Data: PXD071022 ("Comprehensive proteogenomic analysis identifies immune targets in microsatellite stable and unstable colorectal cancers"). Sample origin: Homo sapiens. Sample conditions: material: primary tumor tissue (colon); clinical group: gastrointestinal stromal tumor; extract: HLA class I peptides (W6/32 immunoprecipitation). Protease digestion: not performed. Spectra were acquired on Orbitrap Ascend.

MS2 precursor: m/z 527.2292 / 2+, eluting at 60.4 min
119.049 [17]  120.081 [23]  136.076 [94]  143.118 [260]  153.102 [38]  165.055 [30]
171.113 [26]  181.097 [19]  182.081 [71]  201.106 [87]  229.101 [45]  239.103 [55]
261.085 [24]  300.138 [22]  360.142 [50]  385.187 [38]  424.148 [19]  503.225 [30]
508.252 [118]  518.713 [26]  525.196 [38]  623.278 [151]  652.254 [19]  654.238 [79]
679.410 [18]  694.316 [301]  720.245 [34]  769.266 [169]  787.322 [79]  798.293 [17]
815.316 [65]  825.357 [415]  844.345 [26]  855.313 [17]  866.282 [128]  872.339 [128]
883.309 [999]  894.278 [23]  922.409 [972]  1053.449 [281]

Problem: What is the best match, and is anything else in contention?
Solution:
1. MPMADGREF, firm, 99%

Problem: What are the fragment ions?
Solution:
- 508.252: y(4)
- 623.278: y(5) +D
- 694.316: y(6) +A
- 825.357: y(7) +M
- 922.409: y(8) +P
- 229.101: b(2) +MP
- 360.142: b(3) +M
- 201.106: a(2)
- 518.713: p-NH3^2+
- 1053.449: p
- 300.138: internal-PMA
- 120.081: Imm-F